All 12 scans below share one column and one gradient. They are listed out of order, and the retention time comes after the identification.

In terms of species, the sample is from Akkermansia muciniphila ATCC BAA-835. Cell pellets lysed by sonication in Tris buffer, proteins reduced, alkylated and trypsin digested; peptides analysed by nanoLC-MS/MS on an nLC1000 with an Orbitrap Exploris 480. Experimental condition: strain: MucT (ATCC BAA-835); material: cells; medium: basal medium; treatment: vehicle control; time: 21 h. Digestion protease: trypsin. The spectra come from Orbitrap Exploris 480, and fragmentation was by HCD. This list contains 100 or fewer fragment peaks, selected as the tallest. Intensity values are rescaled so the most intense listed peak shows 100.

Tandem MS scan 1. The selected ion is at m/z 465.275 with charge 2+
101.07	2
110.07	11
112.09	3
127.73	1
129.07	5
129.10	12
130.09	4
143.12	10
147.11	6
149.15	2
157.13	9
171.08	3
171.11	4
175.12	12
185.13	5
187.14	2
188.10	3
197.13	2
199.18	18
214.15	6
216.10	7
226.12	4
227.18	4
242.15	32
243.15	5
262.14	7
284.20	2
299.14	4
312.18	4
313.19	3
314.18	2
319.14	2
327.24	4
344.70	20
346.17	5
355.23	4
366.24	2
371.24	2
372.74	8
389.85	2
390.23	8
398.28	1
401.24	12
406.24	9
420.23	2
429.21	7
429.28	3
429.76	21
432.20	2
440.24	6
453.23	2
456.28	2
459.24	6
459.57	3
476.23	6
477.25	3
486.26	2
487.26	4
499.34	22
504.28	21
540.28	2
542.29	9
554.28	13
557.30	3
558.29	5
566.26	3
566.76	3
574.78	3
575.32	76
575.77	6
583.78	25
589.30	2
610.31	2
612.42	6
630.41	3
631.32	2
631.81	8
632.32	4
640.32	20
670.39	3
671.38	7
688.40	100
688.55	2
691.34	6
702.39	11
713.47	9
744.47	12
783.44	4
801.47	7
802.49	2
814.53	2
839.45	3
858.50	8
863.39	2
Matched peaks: y6+ (688.40), y5+ (575.32), b3+ (242.15), y4+ (504.28), y8++ (429.76), y6++ (344.70), int. IL-CO (199.18), y1-H2O+ (129.10), y7++ (401.24), int. GI-CO (143.12), int. LA-CO (157.13), y3+ (390.23), y8+ (858.50), int. ANKD (429.21), y6-NH3+ (671.38), y2+ (262.14), y1+ (147.11), a3+ (214.15), int. NK (243.15), y5-NH3+ (558.29), int. LA (185.13), b2+ (129.07), a4+ (327.24), b4+ (355.23), y1-NH3+ (130.09), int. GI (171.11), b8+ (783.44), y4-NH3+ (487.26), int. IL (227.18), y6-H2O+ (670.39), prec-H2O++ (456.28), y4-H2O+ (486.26), int. GIL (284.20), int. ANK (314.18), a2+ (101.07)
Possible peptides: {"AGILANKDK": 0.99}
RT: 8.8 min

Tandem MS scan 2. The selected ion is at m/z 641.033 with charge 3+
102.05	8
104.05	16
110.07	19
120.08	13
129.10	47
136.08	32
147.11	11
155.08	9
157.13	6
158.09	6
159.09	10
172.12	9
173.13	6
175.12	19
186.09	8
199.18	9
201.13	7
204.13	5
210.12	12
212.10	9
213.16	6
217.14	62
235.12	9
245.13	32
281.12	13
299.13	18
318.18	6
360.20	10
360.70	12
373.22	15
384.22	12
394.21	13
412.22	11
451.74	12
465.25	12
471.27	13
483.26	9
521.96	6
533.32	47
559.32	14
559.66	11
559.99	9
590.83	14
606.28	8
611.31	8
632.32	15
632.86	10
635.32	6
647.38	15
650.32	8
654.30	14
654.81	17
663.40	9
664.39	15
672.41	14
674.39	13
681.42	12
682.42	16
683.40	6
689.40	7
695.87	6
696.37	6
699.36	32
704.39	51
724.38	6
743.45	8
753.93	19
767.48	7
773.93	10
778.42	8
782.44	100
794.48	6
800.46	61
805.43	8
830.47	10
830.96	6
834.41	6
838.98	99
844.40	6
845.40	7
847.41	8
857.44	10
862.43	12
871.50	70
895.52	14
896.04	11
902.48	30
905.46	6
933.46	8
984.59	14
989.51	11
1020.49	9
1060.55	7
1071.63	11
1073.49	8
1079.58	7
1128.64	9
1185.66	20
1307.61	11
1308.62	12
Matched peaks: y14++ (782.44), y15++ (838.98), a2+ (217.14), y12++ (704.39), y9++ (533.32), b2+ (245.13), y13++ (753.93), Imm-H (110.07), y1+ (175.12), Imm-M (104.05), y11++ (647.38), y16++ (895.52), y10++ (590.83), int. LGVN (384.22), y14-NH3++ (773.93), y15-NH3++ (830.47), y14+++ (521.96), y1-NH3+ (158.09)
Possible peptides: {"MLLGVNIDHIATLRQAR": 0.99}
RT: 31.1 min

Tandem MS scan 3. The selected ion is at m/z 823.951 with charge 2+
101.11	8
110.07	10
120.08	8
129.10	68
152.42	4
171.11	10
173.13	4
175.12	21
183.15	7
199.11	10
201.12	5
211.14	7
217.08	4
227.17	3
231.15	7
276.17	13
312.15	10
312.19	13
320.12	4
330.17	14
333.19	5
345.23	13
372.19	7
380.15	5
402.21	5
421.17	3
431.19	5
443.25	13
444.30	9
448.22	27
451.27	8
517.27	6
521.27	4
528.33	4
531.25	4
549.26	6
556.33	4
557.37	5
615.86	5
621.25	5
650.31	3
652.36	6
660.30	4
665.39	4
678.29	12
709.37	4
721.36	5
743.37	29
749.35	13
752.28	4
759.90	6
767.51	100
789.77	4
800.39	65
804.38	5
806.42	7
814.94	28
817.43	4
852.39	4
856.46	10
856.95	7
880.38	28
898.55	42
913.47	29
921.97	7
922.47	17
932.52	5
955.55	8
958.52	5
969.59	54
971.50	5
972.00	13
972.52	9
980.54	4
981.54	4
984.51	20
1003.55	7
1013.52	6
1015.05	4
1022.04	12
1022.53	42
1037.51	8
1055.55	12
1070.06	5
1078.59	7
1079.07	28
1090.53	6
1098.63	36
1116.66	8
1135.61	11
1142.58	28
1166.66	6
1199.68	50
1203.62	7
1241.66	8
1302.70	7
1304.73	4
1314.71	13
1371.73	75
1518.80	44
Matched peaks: y7+ (767.51), y13+ (1371.73), y9+ (969.59), y11+ (1199.68), y14+ (1518.80), y8+ (898.55), y10+ (1098.63), prec-H2O++ (814.94), b8+ (880.38), b4+ (448.22), y1+ (175.12), b7+ (749.35), y3+ (345.23), b2+ (276.17), y12+ (1314.71), int. VA (171.11), y4+ (444.30), Imm-F (120.08), a1+ (101.11), b11+ (1203.62), int. PL-CO (183.15), int. PL (211.14), b10+ (1090.53), y14++ (759.90), b5+ (549.26), y5+ (557.37), b3+ (333.19), b4-NH3+ (431.19), int. DT (217.08), a8+ (852.39), b5-H2O+ (531.25), b6-H2O+ (660.30), a5+ (521.27), int. FGD (320.12), int. LL (227.17)
Possible peptides: {"KFGDTEAMPLLVAVR": 0.99}
Probably co-isolated: LSELLGKDVKFVSAAIGPEAEAAR (3+, m/z 824.46): b2+ (201.12), b3+ (330.17), b4+ (443.25), y5+ (517.27), b5+ (556.33), y7+ (743.37), y8+ (800.39), y9+ (913.47), b9+ (955.55), y10+ (984.51), y11+ (1055.55), y12+ (1142.58)
RT: 34.6 min

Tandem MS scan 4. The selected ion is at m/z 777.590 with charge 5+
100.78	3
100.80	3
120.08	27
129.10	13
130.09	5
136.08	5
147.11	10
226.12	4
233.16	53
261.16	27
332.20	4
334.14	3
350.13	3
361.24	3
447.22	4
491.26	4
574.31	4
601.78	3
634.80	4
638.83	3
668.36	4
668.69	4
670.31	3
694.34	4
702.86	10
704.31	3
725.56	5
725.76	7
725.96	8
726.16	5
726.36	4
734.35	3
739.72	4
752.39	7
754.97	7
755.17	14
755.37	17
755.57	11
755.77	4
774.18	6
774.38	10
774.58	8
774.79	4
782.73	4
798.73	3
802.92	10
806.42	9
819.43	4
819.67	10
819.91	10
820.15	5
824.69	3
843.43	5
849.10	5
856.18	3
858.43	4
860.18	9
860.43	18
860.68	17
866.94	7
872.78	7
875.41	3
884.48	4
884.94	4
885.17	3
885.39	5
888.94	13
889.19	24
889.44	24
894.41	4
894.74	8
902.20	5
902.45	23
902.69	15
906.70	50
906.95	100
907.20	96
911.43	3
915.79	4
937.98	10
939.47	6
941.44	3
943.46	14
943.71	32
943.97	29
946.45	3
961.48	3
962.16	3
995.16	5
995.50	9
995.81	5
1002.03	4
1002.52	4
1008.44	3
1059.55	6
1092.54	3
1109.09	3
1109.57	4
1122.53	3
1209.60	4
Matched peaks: a2+ (233.16), Imm-F (120.08), b2+ (261.16), y16++ (902.45), y33^5 2nd isotope (755.37), y33^5 isotope (755.17), y1-H2O+ (129.10), y33^5 3rd isotope (755.57), y17++ (937.98), y1+ (147.11), y12++ (702.86), y14++ (802.92), prec-NH3^5 isotope (774.38), y27+++ isotope (995.50), y22+++ (806.42), prec-NH3^5 2nd isotope (774.58), y32^5 2nd isotope (725.96), y13++ (752.39), y24+++ (872.78), y32^5 isotope (725.76), y15++ (866.94), y33^5 (754.97), y19++ (1059.55), prec-NH3^5 (774.18), y32^5 3rd isotope (726.16), y23+++ (849.10), y32^5 (725.56), Imm-Y (136.08), y1-NH3+ (130.09), y27+++ (995.16), prec-NH3^5 3rd isotope (774.79), b3+ (332.20), y18+++ (668.36), b4+ (447.22), y15-NH3++ (858.43), b10++ (634.80), y25+++ (915.79), b18+++ (694.34), y21+++ (782.73), y10++ (574.31), y20+++ (739.72), y18++ (1002.03), b11++ (670.31), y26+++ (961.48), b16++ (941.44), b15-NH3++ (875.41), b12++ (734.35), y20++ (1109.09), int. ADY (350.13), y3+ (361.24), b9-NH3+ (1122.53), y11++ (638.83), int. FAD (334.14)
Possible peptides: {"LFADYYKTHEAQAEVDKAAQTVQETNNTRAETIK": 0.99}
RT: 28.1 min

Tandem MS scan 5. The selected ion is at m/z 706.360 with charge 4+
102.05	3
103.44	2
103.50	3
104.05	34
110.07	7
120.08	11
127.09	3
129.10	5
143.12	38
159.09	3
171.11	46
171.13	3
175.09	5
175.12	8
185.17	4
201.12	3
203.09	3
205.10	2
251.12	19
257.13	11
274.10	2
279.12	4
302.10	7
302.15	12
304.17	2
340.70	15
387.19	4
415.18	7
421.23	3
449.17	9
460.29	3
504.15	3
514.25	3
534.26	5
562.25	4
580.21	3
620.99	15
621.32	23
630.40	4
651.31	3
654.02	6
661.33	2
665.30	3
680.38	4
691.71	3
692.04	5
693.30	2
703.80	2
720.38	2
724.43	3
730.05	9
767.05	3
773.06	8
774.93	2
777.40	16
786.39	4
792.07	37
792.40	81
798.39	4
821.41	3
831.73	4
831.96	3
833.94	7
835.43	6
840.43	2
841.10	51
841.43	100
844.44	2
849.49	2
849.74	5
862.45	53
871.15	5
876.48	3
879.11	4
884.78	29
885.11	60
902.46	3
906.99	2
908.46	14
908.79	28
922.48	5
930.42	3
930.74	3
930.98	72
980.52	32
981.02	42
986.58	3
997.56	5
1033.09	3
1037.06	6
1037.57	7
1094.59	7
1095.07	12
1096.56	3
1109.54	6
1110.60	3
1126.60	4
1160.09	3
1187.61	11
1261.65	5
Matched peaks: y22+++ isotope (841.43), y21+++ isotope (792.40), y16++ (930.98), y23+++ isotope (885.11), y15++ (862.45), y22+++ (841.10), b2+ (171.11), y17++ isotope (981.02), a2+ (143.12), y21+++ (792.07), Imm-M (104.05), y17++ (980.52), y23+++ (884.78), y24+++ isotope (908.79), y16+++ isotope (621.32), int. MF-CO (251.12), y13++ (777.40), y5++ (340.70), y16+++ (620.99), y24+++ (908.46), b3+ (302.15), y21++ (1187.61), Imm-F (120.08), y19+++ (730.05), int. FGED (449.17), y1+ (175.12), y20+++ (773.06), y14++ (833.94), Imm-H (110.07), int. GEDI (415.18), y18++ (1037.06), y17+++ (654.02), y9-NH3+ (1109.54), y16-NH3++ (922.48), int. AM-CO (175.09), y18+++ isotope (692.04), y5+ (680.38), int. MF (279.12), int. AM (203.09), int. IS (201.12), Imm-E (102.05), b22+++ (821.41), Imm-W (159.09), b21+++ (767.05), y18+++ (691.71), int. FG (205.10)
Possible peptides: {"VAMFGEDIVHGLGAWISLMDRYSVR": 0.99}
RT: 56.1 min

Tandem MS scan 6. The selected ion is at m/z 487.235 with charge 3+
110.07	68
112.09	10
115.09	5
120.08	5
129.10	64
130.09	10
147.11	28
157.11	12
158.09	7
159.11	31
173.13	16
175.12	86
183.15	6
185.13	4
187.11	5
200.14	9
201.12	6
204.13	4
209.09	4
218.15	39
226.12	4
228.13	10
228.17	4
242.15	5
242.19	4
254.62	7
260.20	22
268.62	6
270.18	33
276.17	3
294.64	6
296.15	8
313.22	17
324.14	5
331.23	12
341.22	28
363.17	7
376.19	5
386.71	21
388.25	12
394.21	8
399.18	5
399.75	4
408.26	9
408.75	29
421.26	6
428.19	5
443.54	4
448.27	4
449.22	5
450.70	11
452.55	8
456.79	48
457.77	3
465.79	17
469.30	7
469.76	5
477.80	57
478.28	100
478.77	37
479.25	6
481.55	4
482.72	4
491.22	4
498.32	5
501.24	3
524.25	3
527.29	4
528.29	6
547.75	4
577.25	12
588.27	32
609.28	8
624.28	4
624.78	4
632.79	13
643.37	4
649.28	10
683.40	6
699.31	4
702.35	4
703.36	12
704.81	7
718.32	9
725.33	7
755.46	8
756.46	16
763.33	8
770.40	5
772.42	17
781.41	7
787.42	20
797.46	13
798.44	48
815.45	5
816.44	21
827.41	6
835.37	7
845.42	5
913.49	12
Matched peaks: y1+ (175.12), Imm-H (110.07), y5+ (588.27), y1-H2O+ (157.11), Imm-R-NH3 (112.09), y10++ (609.28), y6++ (363.17), y1-NH3+ (158.09), y6+ (725.33), y5++ (294.64), y11+++ (449.22), y3+ (376.19), y4+ (491.22), b2-NH3+ (226.12), y8++ (501.24)
Possible peptides: {"NKDTYIHPDNSR": 0.99}
RT: 8.6 min

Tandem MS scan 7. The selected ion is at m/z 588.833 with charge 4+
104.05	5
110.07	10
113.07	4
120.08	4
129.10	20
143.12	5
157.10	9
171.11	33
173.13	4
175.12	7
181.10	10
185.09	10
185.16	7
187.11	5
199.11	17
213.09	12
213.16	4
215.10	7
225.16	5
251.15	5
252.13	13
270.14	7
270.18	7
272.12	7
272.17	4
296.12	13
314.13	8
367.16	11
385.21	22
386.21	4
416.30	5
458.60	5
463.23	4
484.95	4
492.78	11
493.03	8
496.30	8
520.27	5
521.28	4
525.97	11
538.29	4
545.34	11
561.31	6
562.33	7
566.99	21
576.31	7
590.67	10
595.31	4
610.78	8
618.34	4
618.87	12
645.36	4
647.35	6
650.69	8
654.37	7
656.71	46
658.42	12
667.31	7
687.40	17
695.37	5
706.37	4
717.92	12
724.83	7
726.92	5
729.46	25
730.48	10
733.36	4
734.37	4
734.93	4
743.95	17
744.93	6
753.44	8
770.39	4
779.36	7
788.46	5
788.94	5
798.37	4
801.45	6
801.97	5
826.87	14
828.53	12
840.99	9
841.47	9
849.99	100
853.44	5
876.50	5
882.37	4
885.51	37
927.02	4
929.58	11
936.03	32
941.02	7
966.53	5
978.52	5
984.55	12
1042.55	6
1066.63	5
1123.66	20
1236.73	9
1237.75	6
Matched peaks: y15++ (849.99), y18+++ (656.71), y16++ (885.51), b2+ (171.11), y17++ (936.03), y6+ (729.46), b4+ (385.21), y15+++ (566.99), int. GV-CO (129.10), y10+ (1123.66), int. PT (199.11), y12++ (687.40), y13++ (743.95), int. DPT-H2O (296.12), int. PTA-H2O (252.13), y18++ (984.55), y7+ (828.53), y5+ (658.42), int. DP (213.09), y11++ (618.87), y8+ (929.58), y4+ (545.34), int. PT-H2O (181.10), y16+++ (590.67), Imm-H (110.07), int. DP-CO (185.09), y15-H2O++ (840.99), y15-NH3++ (841.47), y11+ (1236.73), int. GV (157.10), int. DPT (314.13), y13+++ (496.30), b3+ (270.18), int. GVD (272.12), y1+ (175.12), int. PDIHL (576.31), int. PTA (270.14), int. VD (215.10), y10++ (562.33), y14++ (801.45), y16-H2O++ (876.50), a2+ (143.12), y9+ (1066.63), y3+ (416.30), int. VD-CO (187.11), y12+++ (458.60), int. IH (251.15), y17-H2O++ (927.02), int. PDIH (463.23), y13-H2O++ (734.93), int. PTAPDI (595.31)
Possible peptides: {"LGVDPTAPDIHLGHTVAIEKLR": 0.99}
RT: 27.2 min

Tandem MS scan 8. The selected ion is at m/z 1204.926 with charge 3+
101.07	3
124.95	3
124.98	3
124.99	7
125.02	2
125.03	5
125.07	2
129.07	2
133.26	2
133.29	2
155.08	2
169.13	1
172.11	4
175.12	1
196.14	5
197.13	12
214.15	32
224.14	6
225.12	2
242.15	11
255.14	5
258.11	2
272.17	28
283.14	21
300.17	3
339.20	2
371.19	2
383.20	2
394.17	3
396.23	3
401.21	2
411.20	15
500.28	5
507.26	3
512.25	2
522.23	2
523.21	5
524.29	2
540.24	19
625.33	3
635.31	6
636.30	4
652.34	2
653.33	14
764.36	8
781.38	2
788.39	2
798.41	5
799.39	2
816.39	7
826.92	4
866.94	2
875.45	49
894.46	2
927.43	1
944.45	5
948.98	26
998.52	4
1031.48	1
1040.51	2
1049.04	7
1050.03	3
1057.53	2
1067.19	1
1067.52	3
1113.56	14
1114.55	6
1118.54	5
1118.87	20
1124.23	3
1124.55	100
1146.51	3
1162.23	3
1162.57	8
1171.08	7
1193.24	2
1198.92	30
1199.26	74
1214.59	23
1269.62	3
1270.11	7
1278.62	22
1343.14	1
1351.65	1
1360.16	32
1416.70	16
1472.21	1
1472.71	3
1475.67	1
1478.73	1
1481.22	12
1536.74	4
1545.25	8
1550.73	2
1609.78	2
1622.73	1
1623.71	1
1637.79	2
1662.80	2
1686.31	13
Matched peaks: y29+++ (1124.55), prec-NH3+++ (1199.26), y15++ (875.45), a2+ (214.15), y23++ (1360.16), prec-H2O+++ (1198.92), y2+ (272.17), y16++ (948.98), y21++ (1214.59), y22++ (1278.62), int. PGQ (283.14), int. PGQQE (540.24), y24++ (1416.70), int. PGQQ (411.20), y19++ (1113.56), int. PGQQEL (653.33), y29++ (1686.31), y25++ (1481.22), b2+ (242.15), y20-NH3++ (1162.57), b7-NH3+ (764.36), y26++ (1545.25), y22-NH3++ (1270.11), y20++ (1171.08), y18++ (1049.04), b6-NH3+ (635.31), b2-H2O+ (224.14), y2-NH3+ (255.14), y4+ (500.28), y13++ (798.41), y17++ (998.52), y26-NH3++ (1536.74), y14++ (826.92), y22-H2O++ (1269.62), y30+++ (1162.23), y25-NH3++ (1472.71), b4+ (396.23), b5-NH3+ (507.26), a1+ (101.07), b3+ (339.20), b8+ (894.46), y28++ (1637.79), b7+ (781.38), y7-H2O+ (799.39), y15-NH3++ (866.94), b9+ (1057.53), b9-NH3+ (1040.51), int. QEL (371.19), b2-NH3+ (225.12), b6+ (652.34), y3+ (401.21), y3-H2O+ (383.20), int. PG (155.08), int. QE (258.11), b29-NH3++ (1662.80), y23-NH3++ (1351.65), y25-H2O++ (1472.21), y1+ (175.12)
Possible peptides: {"QLPGQQELYQSDETVFPGPPRWLESTEVEPR": 0.99}
RT: 40.5 min

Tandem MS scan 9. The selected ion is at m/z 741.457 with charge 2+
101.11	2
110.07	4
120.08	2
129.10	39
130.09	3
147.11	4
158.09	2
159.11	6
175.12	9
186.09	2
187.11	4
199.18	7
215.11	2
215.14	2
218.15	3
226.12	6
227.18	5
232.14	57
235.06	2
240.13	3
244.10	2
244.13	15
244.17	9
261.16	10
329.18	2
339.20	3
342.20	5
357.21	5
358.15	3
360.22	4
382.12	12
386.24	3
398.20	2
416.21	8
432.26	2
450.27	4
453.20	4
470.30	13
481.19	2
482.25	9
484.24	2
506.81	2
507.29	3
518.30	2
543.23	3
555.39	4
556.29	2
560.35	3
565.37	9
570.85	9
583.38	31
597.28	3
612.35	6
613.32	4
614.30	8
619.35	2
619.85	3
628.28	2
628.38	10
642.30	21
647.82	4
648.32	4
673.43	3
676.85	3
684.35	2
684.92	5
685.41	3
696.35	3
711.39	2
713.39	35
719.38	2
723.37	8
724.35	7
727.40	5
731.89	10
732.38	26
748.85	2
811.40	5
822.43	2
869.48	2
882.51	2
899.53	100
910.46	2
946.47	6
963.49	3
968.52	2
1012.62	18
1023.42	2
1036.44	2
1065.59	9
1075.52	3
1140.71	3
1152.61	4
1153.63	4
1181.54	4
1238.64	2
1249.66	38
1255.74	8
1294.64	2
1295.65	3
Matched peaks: y7+ (899.53), b5+ (583.38), y8+ (1012.62), b4+ (470.30), y10++ (628.38), b5-H2O+ (565.37), y1+ (175.12), y9++ (570.85), y10+ (1255.74), a2+ (199.18), int. LDK (357.21), b2+ (227.18), b3+ (342.20), y11++ (684.92), y7++ (450.27), a5+ (555.39), y5+ (673.43), int. KKE (386.24), y9+ (1140.71), y4+ (560.35), y8++ (506.81), Imm-K (101.11), y3+ (432.26), y7-NH3+ (882.51), y1-NH3+ (158.09)
Possible peptides: {"LLDKLPEIKKER": 0.99}
RT: 17.3 min

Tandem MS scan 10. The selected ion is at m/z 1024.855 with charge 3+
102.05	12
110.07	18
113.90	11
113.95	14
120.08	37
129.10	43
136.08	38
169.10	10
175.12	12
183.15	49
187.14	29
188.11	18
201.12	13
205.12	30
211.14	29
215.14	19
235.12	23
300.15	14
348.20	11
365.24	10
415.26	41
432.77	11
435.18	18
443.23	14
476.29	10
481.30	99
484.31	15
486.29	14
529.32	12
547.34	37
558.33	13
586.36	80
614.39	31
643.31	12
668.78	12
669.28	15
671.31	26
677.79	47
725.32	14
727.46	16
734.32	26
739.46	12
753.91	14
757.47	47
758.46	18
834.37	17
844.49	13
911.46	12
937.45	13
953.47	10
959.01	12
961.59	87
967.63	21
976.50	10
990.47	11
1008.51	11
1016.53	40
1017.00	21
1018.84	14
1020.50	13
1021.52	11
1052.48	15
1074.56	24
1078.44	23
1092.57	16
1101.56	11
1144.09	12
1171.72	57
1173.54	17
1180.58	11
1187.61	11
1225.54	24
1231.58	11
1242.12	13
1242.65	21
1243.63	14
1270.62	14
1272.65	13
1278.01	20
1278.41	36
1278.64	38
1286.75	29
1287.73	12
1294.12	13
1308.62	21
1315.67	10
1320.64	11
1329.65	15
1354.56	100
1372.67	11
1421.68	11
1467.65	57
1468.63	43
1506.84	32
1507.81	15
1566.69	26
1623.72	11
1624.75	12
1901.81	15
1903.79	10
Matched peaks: b11+ (1354.56), y9++ (481.30), y9+ (961.59), y11++ (586.36), y11+ (1171.72), b12+ (1467.65), int. PL-CO (183.15), b11++ (677.79), y4+ (415.26), Imm-Y (136.08), int. PHIKA (547.34), Imm-F (120.08), y14+ (1506.84), y6+ (614.39), y2+ (205.12), y12+ (1286.75), a2+ (187.14), int. PL (211.14), b13+ (1566.69), b6+ (671.31), b12++ (734.32), b10+ (1225.54), int. PH (235.12), b9+ (1078.44), b2+ (215.14), Imm-H (110.07), int. VGYD (435.18), b7+ (834.37), b20++ (1173.54), y7+ (727.46), b23++ (1329.65), b11-H2O++ isotope (669.28), b16+ (1901.81), b12-H2O++ (725.32), y5+ (486.29), prec-H2O+++ (1018.84), y14++ (753.91), int. IS (201.12), b22++ (1294.12), b11-H2O++ (668.78), y10-NH3++ (529.32), Imm-E (102.05), b14+ (1623.72), b23-H2O++ (1320.64), y8++ (432.77), int. LPH (348.20), y25+++ (953.47), int. PHIK (476.29), int. AP (169.10)
Possible peptides: {"TIDGFHYEDFELVGYDPLPHIKAPISV": 0.99}
RT: 45.0 min

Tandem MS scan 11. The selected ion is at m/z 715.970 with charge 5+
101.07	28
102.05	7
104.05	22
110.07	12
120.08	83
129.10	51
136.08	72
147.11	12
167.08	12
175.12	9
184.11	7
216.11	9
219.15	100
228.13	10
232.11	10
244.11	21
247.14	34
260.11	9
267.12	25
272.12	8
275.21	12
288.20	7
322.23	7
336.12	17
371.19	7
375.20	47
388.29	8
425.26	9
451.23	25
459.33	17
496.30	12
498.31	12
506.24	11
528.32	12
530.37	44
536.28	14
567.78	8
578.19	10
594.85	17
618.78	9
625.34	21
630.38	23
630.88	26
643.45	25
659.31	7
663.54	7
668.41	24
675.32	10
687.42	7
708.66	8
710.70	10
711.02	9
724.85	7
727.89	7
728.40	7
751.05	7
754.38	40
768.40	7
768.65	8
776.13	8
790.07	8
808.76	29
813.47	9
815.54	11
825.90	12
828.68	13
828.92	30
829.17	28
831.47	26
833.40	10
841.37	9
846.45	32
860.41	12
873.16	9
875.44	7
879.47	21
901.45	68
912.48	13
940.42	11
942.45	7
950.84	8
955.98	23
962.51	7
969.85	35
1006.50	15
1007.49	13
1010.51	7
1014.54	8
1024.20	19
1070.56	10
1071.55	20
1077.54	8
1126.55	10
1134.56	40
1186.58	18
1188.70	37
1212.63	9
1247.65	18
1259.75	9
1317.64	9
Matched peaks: a2+ (219.15), Imm-F (120.08), Imm-Y (136.08), y1-H2O+ (129.10), b3+ (375.20), y5+ (530.37), y20++ (1134.56), y11+ (1188.70), y27+++ (969.85), b2+ (247.14), y23+++ (846.45), y22+++ (808.76), Imm-Q (101.07), y6+ (643.45), y17++ (955.98), Imm-M (104.05), y24+++ (879.47), y28+++ (1024.20), y4+ (459.33), int. YGD (336.12), y11++ (594.85), y18++ (1006.50), y25+++ (912.48), y2+ (275.21), Imm-H (110.07), y1+ (147.11), y8+ (815.54), b4+ (506.24), b8+ (940.42), y19++ (1070.56), int. VQ (228.13), int. QM-CO (232.11), int. QM (260.11), y22++ (1212.63), y26+++ (950.84), int. GDV (272.12), y3+ (388.29), int. GDVV (371.19), y6++ (322.23), Imm-E (102.05)
Possible peptides: {"FVQMYGDVVLGVQKTPDEDHEPFETAIAAIKK": 0.99}
Probably co-isolated: KAQAVGLYMDGLFEEAHLR (3+, m/z 716.70): y1+ (175.12), y2+ (288.20), y3+ (425.26), y4+ (496.30), b5+ (498.31), y5+ (625.34), b7+ (668.41), y6+ (754.38), b8+ (831.47), y7+ (901.45), b9+ (962.51), y8+ (1014.54), b10+ (1077.54), y10+ (1186.58), b12+ (1247.65)
RT: 36.6 min

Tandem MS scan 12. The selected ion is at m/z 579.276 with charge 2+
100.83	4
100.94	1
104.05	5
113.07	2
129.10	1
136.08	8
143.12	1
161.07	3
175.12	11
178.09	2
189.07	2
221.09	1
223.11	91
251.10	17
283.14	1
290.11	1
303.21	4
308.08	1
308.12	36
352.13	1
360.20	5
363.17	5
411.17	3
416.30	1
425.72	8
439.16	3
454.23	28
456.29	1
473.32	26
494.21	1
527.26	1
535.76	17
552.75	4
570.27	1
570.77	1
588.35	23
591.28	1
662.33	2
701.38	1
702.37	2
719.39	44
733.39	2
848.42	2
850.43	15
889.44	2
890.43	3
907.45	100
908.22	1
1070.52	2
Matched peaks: y8+ (907.45), a2+ (223.11), y6+ (719.39), b3+ (308.12), y8++ (454.23), y4+ (473.32), y5+ (588.35), y9++ (535.76), b2+ (251.10), y7+ (850.43), y1+ (175.12), y7++ (425.72), Imm-Y (136.08), y6++ (360.20), Imm-M (104.05), y2+ (303.21), b4+ (439.16), a4+ (411.17), int. GM-CO (161.07), int. GM (189.07), y8-H2O+ (889.44), y9+ (1070.52), prec-NH3++ (570.77), int. YG (221.09), int. YGM (352.13), y4-NH3+ (456.29), y3+ (416.30), y6-H2O+ (701.38), prec-H2O++ (570.27), b3-H2O+ (290.11)
Possible peptides: {"SYGMMDGIKR": 0.99}
RT: 18.3 min